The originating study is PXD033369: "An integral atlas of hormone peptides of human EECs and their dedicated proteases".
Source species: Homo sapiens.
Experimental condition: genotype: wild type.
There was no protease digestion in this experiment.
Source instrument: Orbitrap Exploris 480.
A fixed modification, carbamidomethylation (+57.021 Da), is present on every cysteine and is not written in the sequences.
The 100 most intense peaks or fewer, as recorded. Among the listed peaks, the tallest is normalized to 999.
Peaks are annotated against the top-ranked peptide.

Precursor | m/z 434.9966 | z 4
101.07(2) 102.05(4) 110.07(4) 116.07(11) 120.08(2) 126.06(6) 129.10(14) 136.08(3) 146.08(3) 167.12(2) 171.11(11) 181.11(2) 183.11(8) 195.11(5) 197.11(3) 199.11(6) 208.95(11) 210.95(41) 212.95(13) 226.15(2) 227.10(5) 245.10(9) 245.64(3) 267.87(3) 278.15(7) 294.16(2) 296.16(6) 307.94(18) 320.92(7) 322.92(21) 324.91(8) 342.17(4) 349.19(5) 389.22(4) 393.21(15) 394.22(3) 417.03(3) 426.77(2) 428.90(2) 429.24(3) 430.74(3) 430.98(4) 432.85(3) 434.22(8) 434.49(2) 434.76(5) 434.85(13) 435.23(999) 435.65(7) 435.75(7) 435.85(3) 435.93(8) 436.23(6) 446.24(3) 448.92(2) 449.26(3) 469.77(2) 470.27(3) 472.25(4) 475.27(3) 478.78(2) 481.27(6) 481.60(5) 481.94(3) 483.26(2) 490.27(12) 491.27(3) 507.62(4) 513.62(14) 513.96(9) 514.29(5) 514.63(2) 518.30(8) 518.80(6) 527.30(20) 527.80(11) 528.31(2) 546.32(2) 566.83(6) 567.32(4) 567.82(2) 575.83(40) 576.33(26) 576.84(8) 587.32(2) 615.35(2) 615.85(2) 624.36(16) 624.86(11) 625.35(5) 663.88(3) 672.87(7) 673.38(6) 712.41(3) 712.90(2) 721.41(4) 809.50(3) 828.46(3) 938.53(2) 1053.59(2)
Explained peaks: 116.07 is y1, 342.17 is y3, 470.27 is y4, 828.46 is y7, 478.78 is y8²⁺, 1053.59 is y9, 527.30 is y9²⁺, 575.83 is y10²⁺, 624.36 is y11²⁺, 672.87 is y12²⁺, 448.92 is y12³⁺, 721.41 is y13²⁺, 481.27 is y13³⁺, 513.62 is y14³⁺, 199.11 is b2, 296.16 is b3, 393.21 is b4, 490.27 is b5, 587.32 is b6, 227.10 is y2-H2O, 938.53 is y8-H2O, 469.77 is y8-H2O²⁺, 518.30 is y9-H2O²⁺, 566.83 is y10-H2O²⁺, 615.35 is y11-H2O²⁺, 615.85 is y11-NH3²⁺, 663.88 is y12-H2O²⁺, 712.90 is y13-NH3²⁺, 278.15 is b3-H2O, 472.25 is b5-H2O, 171.11 is a2, 430.74 is parent-NH3⁴⁺, 167.12 is internal PP-CO, 195.11 is internal PP, 226.15 is internal PK, 389.22 is internal PPPP, 102.05 is imm(E), 394.22 is b4 isotope, 449.26 is y12³⁺ isotope, 481.60 is y13³⁺ isotope, 481.94 is y13³⁺ 2nd isotope, 491.27 is b5 isotope, 513.96 is y14³⁺ isotope, 514.29 is y14³⁺ 2nd isotope, 514.63 is y14³⁺ 3rd isotope, 518.80 is y9-H2O²⁺ isotope, 527.80 is y9²⁺ isotope, 528.31 is y9²⁺ 2nd isotope, 576.33 is y10²⁺ isotope, 576.84 is y10²⁺ 2nd isotope, 624.86 is y11²⁺ isotope, 625.35 is y11²⁺ 2nd isotope, 673.38 is y12²⁺ isotope
Peptide call: TPPPPPPPKKETKPEP
Confidence: almost certain, 99%
Calculated mass: 1735.9509 Da; Precursor mass error: +3.7 ppm; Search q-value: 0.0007; Protein match: Stress-induced-phosphoprotein 1 (STIP1, P31948); Protein's organism: Homo sapiens; Neutral mass: 1735.957 Da